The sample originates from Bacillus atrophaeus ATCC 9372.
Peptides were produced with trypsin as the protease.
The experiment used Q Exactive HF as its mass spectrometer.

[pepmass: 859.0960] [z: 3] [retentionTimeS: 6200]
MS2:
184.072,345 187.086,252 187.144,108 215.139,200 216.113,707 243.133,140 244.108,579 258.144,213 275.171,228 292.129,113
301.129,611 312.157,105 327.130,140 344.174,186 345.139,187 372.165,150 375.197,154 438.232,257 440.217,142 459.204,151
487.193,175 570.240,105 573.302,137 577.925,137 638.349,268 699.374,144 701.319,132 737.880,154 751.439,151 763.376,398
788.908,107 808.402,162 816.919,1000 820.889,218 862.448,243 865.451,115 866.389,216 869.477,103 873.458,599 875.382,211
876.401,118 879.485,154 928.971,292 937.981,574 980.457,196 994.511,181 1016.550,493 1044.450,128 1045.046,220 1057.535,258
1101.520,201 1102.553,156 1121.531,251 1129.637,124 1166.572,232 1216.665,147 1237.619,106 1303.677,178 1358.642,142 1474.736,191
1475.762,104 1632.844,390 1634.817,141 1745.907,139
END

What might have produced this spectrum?
1. GWGADTIEIGTGNSSIHQLSLYQK: confident, 99%

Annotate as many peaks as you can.
* 275.171 = y2
* 438.232 = y3
* 638.349 = y5
* 751.439 = y6
* 879.485 = y7
* 1016.550 = y8
* 1129.637 = y9
* 1216.665 = y10
* 1303.677 = y11
* 1474.736 = y13
* 737.880 = y13++
* 1632.844 = y15
* 816.919 = y15++
* 1745.907 = y16
* 873.458 = y16++
* 937.981 = y17++
* 994.511 = y18++
* 1045.046 = y19++
* 1102.553 = y20++
* 1166.572 = y22++
* 244.108 = b2
* 301.129 = b3
* 372.165 = b4
* 487.193 = b5
* 701.319 = b7
* 1101.520 = b11
* 258.144 = y2-NH3
* 808.402 = y15-NH3++
* 928.971 = y17-H2O++
* 216.113 = a2
* 187.144 = TI-CO internal
* 215.139 = TI internal
* 243.133 = IE internal
* 292.129 = YQ internal
* 345.139 = GADT internal
* 459.204 = DTIE internal